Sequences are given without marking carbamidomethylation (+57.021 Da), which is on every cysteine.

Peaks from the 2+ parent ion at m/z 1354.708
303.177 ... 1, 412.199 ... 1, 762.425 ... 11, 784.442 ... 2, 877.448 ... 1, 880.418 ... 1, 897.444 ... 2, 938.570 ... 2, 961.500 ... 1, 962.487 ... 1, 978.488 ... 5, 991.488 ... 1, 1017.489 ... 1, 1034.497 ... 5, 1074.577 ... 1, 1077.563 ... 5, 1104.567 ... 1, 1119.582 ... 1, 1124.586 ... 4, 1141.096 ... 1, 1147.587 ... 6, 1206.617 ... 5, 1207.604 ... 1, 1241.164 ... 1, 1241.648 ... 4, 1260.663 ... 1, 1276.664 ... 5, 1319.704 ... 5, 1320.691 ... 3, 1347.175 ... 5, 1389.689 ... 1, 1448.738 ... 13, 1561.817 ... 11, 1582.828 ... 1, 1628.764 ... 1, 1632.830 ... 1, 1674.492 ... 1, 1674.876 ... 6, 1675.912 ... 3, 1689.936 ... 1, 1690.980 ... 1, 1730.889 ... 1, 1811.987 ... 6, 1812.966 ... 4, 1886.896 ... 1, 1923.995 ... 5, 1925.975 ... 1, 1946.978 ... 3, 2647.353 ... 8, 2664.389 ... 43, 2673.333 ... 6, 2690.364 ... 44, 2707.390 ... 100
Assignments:
303.18 → y2
762.43 → y6
877.45 → y7
978.49 → y8
1077.56 → y9
1206.62 → y10
1319.70 → y11
1448.74 → y12
1561.82 → y13
1674.88 → y14
1811.99 → y15
1141.10 → y19++
1276.66 → y22++
897.44 → b8
1034.50 → b9
1147.59 → b10
1260.66 → b11
1389.69 → b12
1730.89 → b15
1946.98 → b17
880.42 → b8-NH3
1017.49 → b9-NH3
1119.58 → a10
Top hit: [Carbamyl]-LAAENQNLHLLELEVTDFQAIQR 0.80

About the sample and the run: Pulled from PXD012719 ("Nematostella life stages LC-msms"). The biological source of the sample is Nematostella vectensis. Enzymatic digestion was performed using trypsin. Acquisition was done on Q Exactive. The peak lists were processed by MaxQuant, which moves fragments of known charge to their 1+ m/z.